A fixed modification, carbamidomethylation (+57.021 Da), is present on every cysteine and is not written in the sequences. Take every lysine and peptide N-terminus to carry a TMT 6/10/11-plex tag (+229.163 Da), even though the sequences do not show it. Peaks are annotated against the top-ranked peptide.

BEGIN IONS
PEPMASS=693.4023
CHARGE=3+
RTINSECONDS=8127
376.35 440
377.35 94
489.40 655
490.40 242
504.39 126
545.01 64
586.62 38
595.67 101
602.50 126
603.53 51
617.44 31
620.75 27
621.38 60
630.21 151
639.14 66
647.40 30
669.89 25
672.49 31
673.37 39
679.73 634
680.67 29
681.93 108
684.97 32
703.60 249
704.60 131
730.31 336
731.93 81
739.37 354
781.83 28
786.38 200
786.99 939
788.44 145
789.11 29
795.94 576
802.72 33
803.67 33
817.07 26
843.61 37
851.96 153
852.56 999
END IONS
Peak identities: 489.40 [y2], 376.35 [y1], 739.37 [b12^2+], 703.60 [y4], 490.40 [y2 13C], 786.38 [b13-18^2+ or b5-17], 851.96 [b14^2+], 704.60 [y4 13C], 602.50 [y3], 595.67 [b9^2+], 377.35 [y1 13C], 545.01 [b8^2+], 603.53 [y3 13C], 802.72 [y5]
Rank 1: DHGYTTLATSVTLLK (almost certain, 99%)
Modified residues: only the fixed ones; Chemical formula: C88[13C]8H158N20[15N]2O28; Monoisotopic mass: 2077.1825 Da; Cleavages seen: 7 of 14; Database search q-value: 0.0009; Protein match: SWI/SNF-related matrix-associated actin-dependent regulator of chromatin subfamily B member 1 (SMARCB1, Q12824); Residues: 78-92; Species: Homo sapiens

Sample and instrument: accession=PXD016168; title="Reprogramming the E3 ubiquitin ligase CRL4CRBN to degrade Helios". The biological source of the sample is Homo sapiens. The sample: run type: fraction series; strain: Jurkat; material: cells; health: T-cell acute lymphoblastic leukemia cell line; time: 4 hours; tmt channels: vehicle (DMSO) x3, ALV1 1 µM, ALV2 1 µM; fraction: 18. The protease here was trypsin. Mass spectrometer: Orbitrap Fusion Lumos. Fragmentation method: CID. The fragment scans are low resolution (about ±0.5 m/z).